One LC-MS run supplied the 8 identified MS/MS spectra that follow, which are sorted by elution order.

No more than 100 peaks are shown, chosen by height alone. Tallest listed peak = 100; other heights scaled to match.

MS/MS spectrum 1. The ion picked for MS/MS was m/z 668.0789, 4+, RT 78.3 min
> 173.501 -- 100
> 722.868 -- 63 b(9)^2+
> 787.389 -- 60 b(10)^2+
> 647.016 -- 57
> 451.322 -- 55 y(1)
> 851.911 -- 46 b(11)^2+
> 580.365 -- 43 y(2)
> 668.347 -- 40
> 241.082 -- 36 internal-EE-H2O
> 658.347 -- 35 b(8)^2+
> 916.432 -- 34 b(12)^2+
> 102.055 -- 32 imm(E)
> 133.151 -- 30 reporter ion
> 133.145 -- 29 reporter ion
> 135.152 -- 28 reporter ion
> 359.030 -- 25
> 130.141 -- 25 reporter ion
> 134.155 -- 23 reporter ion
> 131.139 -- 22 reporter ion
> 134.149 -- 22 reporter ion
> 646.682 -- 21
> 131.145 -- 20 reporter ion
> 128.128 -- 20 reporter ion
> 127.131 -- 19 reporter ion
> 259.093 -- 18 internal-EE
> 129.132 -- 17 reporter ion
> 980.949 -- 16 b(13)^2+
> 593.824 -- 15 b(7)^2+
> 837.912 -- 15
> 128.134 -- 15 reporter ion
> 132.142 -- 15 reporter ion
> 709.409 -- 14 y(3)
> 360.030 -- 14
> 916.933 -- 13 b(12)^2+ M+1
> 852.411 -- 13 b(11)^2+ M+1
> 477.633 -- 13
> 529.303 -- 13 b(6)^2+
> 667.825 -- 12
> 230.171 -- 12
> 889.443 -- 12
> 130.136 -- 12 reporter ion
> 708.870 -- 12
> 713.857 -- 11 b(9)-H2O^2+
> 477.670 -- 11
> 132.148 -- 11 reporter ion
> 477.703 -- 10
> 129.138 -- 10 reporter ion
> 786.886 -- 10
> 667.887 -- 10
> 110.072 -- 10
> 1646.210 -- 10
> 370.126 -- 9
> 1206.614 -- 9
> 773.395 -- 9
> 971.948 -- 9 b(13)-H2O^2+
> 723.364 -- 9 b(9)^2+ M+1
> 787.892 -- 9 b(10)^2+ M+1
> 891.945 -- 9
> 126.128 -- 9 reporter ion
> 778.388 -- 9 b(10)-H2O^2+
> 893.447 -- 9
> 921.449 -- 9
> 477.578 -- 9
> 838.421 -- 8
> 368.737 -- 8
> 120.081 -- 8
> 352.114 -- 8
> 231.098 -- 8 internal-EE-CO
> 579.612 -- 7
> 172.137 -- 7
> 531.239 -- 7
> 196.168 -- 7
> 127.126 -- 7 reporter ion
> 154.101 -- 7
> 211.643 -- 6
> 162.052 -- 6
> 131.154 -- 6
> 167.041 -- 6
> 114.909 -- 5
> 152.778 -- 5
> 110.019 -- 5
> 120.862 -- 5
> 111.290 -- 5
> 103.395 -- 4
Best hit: (+304.21)-RLPEQEEEEEEEEEEK(+304.21) (secure)
Mass error: +0.6 ppm | From protein: Protein phosphatase 1F (Ppm1f, Q8CGA0) | Species: Mus musculus | Order not fixed by the main ion series: R1-E6

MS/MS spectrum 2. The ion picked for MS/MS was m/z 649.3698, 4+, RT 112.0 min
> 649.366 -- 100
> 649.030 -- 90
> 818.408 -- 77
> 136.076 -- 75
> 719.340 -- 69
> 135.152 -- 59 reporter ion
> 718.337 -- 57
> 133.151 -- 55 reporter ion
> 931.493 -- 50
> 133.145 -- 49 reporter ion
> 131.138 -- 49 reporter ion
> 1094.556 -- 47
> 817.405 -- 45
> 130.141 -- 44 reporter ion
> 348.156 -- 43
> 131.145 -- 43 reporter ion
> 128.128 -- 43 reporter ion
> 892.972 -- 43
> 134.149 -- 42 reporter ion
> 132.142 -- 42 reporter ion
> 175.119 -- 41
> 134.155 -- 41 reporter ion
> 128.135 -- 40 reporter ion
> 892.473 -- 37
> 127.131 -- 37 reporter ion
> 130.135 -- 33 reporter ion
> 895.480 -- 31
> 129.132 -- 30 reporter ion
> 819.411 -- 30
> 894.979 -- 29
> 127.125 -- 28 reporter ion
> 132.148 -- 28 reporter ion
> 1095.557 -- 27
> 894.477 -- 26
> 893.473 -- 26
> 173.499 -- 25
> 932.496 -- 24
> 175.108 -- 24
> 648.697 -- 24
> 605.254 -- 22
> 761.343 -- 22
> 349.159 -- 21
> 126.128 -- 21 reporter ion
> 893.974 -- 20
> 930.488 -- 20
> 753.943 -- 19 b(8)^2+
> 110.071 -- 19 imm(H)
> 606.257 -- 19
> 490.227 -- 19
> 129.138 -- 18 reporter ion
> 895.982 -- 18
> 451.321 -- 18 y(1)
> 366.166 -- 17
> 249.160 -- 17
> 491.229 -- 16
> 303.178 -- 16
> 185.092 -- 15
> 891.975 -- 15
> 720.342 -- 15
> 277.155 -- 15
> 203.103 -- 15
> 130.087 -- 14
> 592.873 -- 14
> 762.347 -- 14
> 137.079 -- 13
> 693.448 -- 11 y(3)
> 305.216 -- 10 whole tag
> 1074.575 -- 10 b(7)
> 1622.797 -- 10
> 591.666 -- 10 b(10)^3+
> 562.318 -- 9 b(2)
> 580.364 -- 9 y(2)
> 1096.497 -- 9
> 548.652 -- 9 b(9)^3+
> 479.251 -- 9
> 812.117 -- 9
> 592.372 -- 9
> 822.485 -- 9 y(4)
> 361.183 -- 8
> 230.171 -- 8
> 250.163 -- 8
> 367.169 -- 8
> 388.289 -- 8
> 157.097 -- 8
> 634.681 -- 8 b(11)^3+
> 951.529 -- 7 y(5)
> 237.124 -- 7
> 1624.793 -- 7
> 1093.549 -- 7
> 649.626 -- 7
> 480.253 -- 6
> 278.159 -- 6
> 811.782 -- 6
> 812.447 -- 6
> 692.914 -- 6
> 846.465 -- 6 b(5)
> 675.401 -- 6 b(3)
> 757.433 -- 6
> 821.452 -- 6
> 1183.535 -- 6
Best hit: (+304.21)-QEIGNLDK(+304.21)HEELEK(+304.21) (probable)
Mass error: -1.2 ppm | From protein: Serine palmitoyltransferase 2 (Sptlc2, P97363) | Species: Mus musculus | Order not fixed by the main ion series: Q1-E2, G4-N5, L6-D7

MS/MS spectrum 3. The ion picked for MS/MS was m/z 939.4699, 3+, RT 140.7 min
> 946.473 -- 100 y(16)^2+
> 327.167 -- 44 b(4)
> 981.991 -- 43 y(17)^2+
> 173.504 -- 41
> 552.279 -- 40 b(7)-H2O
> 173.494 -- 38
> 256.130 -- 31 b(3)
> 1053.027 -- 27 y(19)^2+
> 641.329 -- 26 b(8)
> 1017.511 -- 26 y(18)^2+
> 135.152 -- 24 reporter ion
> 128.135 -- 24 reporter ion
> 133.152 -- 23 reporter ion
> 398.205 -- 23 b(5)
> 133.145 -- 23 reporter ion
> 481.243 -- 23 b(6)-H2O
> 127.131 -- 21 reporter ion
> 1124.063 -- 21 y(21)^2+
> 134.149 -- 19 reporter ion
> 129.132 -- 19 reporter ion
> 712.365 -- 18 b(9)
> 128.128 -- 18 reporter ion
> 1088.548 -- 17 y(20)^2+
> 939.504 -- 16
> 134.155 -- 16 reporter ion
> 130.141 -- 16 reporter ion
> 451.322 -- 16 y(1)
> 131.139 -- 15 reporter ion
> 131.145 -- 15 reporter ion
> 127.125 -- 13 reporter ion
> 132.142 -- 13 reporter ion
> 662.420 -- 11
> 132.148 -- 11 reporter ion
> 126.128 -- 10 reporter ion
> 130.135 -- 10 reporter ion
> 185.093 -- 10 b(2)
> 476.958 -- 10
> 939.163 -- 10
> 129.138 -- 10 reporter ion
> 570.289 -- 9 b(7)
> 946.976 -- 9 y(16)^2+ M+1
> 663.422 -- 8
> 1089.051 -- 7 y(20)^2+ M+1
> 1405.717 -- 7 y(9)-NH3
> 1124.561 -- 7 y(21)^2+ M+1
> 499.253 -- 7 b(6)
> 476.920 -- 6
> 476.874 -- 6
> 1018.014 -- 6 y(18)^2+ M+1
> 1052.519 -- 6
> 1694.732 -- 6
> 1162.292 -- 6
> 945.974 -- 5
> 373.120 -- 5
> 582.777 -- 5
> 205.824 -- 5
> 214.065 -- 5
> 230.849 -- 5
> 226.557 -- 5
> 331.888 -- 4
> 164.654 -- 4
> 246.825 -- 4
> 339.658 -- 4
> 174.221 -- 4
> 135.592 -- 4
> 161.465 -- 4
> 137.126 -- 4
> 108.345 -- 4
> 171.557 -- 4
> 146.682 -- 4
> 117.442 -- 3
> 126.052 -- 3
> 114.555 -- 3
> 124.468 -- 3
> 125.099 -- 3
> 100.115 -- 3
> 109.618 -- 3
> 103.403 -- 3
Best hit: (+42.01)-AAAAATAAAAAAPSGGGGGGEEERLEEK(+304.21) (probable)
Mass error: -1.1 ppm | Order not fixed by the main ion series: A1-A2, P13-E27

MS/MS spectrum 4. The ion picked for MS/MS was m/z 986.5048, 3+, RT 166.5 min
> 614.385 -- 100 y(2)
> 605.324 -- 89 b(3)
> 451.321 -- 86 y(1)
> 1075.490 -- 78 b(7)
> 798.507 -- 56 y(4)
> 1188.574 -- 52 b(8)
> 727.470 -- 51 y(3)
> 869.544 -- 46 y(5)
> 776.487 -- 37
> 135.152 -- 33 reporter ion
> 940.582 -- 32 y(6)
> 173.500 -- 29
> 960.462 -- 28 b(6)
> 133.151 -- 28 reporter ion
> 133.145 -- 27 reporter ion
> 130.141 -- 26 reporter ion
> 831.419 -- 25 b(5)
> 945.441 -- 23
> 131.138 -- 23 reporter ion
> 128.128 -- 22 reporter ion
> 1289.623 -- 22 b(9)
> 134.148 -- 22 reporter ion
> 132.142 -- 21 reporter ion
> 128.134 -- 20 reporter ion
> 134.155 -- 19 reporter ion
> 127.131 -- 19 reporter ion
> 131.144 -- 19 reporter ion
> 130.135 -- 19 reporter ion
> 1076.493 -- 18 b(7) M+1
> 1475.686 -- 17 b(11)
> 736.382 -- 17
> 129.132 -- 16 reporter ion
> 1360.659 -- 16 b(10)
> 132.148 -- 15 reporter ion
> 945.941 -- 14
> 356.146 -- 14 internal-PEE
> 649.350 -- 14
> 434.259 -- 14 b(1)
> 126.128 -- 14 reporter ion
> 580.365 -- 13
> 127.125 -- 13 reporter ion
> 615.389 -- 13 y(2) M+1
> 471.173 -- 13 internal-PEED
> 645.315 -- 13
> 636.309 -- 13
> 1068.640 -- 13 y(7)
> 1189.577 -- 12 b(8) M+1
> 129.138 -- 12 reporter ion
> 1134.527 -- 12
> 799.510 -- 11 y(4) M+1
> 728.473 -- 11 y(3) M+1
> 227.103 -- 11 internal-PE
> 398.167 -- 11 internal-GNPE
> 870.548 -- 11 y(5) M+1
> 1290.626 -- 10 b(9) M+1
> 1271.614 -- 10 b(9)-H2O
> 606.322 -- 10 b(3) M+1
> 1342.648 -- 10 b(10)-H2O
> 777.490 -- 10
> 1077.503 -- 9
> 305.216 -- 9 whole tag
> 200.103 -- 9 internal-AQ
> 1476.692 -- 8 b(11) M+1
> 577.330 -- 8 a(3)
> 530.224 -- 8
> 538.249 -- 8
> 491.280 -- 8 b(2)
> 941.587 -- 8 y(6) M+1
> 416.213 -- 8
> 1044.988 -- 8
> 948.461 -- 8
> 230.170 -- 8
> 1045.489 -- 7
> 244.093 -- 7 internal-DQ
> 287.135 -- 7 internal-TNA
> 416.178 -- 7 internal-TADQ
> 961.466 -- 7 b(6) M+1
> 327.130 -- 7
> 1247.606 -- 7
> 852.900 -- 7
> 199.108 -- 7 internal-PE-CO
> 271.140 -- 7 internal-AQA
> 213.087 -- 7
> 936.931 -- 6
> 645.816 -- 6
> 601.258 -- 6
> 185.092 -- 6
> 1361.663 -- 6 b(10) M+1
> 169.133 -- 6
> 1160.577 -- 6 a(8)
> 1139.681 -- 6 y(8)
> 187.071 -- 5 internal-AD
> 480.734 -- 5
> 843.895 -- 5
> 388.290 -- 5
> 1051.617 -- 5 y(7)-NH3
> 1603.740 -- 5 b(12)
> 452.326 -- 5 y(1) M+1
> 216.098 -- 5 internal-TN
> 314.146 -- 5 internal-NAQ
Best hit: (+304.21)-EGNPEEDITADQTNAQAAALYK(+304.21) (secure)
Mass error: +0.5 ppm | From protein: Macrophage-capping protein (Capg, Q99LB4) | Species: Mus musculus | Order not fixed by the main ion series: P4-E5, T13-N14
Further peaks fit a co-eluting peptide: (+304.21)-GSAESPDEGITTTEGEGEC(+57.02)EQTPEELEPVEK(+304.21) [z=4] - 580.37: y(2), 649.35: b(4), 736.38: b(5), 776.49: y(4), 948.46: b(7), 1077.50: b(8), 1134.53: b(9), 1247.61: b(10)

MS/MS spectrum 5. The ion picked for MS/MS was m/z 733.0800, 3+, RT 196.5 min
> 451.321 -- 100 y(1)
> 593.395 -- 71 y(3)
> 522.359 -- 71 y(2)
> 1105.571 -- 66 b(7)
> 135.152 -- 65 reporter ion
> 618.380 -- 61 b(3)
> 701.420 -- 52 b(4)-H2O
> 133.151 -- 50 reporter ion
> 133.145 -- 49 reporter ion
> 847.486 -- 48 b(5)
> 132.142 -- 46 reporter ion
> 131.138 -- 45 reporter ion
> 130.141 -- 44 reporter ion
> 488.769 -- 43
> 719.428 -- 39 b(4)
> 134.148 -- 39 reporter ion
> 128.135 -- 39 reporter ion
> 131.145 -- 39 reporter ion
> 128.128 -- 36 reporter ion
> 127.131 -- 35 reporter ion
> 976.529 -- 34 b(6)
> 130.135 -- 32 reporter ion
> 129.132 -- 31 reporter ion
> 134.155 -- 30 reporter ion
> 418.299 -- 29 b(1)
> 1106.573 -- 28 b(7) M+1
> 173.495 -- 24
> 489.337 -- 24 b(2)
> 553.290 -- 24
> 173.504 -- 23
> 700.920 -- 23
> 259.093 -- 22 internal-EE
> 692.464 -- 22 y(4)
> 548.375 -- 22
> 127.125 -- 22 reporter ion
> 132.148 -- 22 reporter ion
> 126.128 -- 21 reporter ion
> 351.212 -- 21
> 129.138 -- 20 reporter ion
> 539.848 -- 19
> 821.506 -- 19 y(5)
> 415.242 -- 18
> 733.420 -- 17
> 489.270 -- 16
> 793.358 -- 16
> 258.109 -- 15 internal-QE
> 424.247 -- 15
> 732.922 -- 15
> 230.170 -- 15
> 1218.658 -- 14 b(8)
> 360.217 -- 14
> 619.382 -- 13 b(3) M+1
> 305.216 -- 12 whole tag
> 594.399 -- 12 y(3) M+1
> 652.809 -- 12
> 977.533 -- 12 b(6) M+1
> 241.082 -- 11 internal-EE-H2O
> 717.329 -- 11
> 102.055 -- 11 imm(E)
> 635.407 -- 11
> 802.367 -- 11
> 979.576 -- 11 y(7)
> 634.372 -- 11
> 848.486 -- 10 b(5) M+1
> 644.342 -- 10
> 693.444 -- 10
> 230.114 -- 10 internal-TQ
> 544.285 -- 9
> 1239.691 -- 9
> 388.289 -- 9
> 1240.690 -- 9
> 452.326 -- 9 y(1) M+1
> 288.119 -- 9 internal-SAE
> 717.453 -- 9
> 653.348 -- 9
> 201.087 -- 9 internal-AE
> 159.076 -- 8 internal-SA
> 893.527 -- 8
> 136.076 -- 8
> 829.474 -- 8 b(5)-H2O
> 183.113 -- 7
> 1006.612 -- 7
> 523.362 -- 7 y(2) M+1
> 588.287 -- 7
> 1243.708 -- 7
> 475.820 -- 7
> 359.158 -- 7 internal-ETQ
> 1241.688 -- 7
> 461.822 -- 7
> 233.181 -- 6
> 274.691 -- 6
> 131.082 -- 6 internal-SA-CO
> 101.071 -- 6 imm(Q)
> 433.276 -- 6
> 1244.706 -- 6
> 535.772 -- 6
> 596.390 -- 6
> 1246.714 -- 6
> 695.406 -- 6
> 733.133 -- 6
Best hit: (+304.21)-LAETQEEISAEVAAK(+304.21) (secure)
Mass error: +2.1 ppm | From protein: Putative RNA-binding protein Luc7-like 2 (Luc7l2, Q7TNC4) | Species: Mus musculus | Order not fixed by the main ion series: S9-A10

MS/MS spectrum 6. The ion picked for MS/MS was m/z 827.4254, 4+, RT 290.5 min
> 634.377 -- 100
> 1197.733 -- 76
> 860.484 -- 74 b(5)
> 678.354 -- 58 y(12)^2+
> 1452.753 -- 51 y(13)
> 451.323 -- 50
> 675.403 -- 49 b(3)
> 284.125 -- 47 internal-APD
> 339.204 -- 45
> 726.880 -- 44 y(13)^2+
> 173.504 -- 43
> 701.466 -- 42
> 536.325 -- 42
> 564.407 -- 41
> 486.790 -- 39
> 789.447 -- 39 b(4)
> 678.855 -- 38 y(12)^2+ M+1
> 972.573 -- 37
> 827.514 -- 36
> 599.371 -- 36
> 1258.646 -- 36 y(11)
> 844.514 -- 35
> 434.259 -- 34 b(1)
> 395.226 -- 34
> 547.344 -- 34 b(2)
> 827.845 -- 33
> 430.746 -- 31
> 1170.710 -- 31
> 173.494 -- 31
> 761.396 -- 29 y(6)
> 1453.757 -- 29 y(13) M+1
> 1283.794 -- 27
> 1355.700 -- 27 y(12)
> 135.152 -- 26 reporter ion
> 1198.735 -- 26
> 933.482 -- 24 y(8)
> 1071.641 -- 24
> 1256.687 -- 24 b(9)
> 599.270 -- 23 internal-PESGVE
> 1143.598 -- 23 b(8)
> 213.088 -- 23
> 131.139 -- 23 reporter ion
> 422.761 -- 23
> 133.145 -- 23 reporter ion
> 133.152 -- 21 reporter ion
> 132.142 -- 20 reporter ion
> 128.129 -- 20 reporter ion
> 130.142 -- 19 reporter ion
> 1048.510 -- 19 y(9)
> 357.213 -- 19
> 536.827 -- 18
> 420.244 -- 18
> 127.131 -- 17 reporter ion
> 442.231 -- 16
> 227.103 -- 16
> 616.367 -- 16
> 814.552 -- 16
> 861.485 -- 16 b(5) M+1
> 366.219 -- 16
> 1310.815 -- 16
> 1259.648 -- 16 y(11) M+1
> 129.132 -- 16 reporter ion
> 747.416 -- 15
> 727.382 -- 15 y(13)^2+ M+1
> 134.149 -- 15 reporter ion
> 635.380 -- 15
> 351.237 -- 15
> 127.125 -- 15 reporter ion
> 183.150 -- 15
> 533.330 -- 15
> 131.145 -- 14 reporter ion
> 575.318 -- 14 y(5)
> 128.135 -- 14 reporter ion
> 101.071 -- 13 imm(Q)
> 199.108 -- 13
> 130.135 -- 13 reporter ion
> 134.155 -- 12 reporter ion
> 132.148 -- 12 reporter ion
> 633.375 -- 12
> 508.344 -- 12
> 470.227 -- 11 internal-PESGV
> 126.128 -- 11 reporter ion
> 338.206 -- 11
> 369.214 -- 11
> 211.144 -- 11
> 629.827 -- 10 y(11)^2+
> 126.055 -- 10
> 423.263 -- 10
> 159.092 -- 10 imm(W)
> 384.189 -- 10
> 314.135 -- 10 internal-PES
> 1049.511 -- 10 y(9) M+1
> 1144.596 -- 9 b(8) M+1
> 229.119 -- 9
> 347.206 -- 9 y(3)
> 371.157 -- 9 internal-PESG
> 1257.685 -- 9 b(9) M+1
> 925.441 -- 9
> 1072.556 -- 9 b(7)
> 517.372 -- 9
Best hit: (+304.21)-ELQNAPDAIPESGVEPPPLDTAWVEATR (secure)
Mass error: -0.5 ppm | From protein: COP9 signalosome complex subunit 1 (Gps1, Q99LD4) | Species: Mus musculus | Order not fixed by the main ion series: P6-D7, P10-E15, P18-L19, T21-A22, V24-E25, A26-R28
Further peaks fit a co-eluting peptide: (+304.21)-DITPLQVVLPNTALHLK(+304.21) [z=3] - 451.32: y(1), 533.33: b(2), 564.41: y(2), 634.38: b(3), 701.47: y(3), 814.55: y(4), 844.51: b(5), 972.57: b(6), 1071.64: b(7), 1170.71: b(8), 1197.73: y(8), 1283.79: b(9), 1310.82: y(9)

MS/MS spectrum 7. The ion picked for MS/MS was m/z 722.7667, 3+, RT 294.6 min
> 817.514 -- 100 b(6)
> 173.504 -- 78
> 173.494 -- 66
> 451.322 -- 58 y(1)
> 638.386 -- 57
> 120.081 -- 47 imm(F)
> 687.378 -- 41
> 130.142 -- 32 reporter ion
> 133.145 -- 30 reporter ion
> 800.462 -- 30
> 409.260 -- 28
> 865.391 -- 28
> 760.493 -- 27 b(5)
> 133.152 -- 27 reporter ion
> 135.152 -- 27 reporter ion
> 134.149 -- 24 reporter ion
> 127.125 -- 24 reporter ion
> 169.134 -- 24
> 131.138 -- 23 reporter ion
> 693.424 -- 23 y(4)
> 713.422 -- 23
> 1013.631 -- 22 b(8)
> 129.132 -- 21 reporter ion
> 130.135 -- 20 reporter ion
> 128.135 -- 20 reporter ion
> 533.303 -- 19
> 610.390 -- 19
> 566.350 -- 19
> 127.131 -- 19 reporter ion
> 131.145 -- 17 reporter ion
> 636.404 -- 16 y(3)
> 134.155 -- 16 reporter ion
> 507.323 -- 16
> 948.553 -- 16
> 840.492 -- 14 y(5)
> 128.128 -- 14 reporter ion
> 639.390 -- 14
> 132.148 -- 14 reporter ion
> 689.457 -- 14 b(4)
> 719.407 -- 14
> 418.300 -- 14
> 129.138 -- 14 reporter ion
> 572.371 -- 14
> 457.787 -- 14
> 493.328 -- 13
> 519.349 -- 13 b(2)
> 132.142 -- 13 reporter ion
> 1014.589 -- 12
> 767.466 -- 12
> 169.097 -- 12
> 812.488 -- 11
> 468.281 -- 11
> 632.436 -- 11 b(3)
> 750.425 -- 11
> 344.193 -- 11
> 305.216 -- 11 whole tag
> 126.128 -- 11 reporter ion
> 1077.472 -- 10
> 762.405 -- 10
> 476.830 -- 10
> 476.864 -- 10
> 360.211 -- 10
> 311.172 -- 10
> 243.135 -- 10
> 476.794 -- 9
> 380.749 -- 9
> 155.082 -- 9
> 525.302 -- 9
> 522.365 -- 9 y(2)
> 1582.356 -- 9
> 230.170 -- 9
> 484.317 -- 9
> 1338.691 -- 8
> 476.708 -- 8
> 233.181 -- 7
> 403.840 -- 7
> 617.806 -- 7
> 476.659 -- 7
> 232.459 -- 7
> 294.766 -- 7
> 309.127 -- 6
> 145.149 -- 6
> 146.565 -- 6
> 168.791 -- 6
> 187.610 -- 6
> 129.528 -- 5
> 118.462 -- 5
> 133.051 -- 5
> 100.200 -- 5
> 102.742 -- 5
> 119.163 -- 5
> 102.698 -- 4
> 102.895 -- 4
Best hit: (+304.21)-TILGAGPVLEAFGNAK(+304.21) (secure)
Mass error: +3.6 ppm | From protein: Unconventional myosin-IXb (Myo9b, Q9QY06) | Species: Mus musculus | Order not fixed by the main ion series: T1-I2, P7-V8, L9-A11

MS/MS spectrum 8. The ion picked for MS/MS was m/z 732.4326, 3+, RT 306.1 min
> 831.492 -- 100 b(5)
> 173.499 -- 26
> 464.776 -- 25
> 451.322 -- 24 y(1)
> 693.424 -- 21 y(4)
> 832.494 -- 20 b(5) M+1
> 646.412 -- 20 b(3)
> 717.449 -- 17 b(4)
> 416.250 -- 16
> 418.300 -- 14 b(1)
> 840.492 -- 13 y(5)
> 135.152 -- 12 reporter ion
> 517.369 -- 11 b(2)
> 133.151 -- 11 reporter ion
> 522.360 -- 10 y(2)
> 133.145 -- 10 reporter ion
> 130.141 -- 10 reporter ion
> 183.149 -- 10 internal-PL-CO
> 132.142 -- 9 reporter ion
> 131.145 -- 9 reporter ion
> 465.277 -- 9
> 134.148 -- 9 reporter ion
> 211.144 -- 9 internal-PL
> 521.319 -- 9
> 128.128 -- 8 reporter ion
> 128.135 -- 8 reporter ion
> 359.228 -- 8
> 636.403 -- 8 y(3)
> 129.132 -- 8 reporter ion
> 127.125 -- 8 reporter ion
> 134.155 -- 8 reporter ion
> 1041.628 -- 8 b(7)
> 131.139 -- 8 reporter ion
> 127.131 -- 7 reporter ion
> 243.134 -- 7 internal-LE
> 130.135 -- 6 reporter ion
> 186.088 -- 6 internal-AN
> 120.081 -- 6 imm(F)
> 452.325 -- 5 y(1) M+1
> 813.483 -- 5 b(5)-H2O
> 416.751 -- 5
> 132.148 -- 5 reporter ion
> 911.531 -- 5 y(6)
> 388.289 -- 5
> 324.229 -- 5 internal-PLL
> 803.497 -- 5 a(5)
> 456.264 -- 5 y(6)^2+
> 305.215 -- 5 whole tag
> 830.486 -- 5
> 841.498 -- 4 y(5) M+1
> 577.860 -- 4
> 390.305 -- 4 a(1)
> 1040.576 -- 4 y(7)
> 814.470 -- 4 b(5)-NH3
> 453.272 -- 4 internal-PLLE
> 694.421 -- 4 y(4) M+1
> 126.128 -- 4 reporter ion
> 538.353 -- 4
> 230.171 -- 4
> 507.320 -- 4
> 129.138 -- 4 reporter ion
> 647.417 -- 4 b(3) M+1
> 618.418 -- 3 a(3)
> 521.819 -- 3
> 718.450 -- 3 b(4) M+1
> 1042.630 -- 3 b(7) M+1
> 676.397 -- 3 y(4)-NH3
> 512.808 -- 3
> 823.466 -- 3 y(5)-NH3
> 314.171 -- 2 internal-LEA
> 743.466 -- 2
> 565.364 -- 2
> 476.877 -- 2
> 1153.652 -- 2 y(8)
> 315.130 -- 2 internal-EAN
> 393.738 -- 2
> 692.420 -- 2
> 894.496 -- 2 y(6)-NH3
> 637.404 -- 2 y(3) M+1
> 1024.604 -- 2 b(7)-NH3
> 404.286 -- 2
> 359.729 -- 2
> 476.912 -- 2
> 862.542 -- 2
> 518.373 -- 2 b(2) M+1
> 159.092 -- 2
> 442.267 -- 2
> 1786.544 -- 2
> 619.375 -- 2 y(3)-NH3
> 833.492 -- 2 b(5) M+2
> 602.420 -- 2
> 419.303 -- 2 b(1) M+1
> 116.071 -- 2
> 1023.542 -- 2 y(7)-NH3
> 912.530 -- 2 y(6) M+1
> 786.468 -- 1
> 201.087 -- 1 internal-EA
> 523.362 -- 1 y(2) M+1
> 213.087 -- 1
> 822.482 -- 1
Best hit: (+304.21)-IVEANPLLEAFGNAK(+304.21) selected as M+1 (probable)
Order not fixed by the main ion series: P6-L7

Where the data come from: Sample from Mus musculus. Protease for the digest: trypsin. Instrument: Orbitrap Fusion (fragmentation by HCD).